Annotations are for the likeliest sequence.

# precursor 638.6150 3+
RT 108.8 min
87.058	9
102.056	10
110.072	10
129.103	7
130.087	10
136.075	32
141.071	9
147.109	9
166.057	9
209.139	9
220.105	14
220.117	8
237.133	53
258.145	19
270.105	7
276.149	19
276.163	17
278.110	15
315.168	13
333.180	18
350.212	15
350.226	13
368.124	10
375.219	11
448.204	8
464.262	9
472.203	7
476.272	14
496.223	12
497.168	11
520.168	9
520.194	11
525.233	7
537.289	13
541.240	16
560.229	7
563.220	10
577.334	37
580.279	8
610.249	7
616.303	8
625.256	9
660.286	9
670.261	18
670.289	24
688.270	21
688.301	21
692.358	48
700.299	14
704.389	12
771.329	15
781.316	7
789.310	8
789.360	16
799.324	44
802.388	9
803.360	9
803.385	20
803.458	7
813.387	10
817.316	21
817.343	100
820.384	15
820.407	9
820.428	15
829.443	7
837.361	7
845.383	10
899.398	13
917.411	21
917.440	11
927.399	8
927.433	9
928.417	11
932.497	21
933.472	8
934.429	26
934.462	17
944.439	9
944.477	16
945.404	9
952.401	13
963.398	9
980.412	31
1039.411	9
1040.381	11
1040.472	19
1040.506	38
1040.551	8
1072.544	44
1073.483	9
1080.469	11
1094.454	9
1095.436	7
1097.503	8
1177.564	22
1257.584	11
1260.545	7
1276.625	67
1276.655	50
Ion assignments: 276.163 = y_2, 476.272 = y_4, 577.334 = y_5, 692.358 = y_6, 820.407 = y_7, 934.462 = y_8, 688.301 = b_5, 817.343 = b_6, 980.412 = b_7, 1094.454 = b_8, 129.103 = y_1-H2O, 130.087 = y_1-NH3, 258.145 = y_2-H2O, 803.385 = y_7-NH3, 917.440 = y_8-NH3, 541.240 = b_4-H2O, 670.289 = b_5-H2O, 799.324 = b_6-H2O, 963.398 = b_7-NH3, 102.056 = immonium E, 136.075 = immonium Y
Proposed peptide: [Carbamidomethyl]-ERESEEYNQDTTVEK, very weak / E[Carbamidomethyl]RESEEYNQDTTVEK, very weak / ERE[Carbamidomethyl]SEEYNQDTTVEK, very weak
Too few site-determining ions to place the modification firmly.
Neutral mass: 1912.823 Da

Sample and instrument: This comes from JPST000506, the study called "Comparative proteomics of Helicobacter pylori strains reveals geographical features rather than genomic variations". The digest was prepared with trypsin.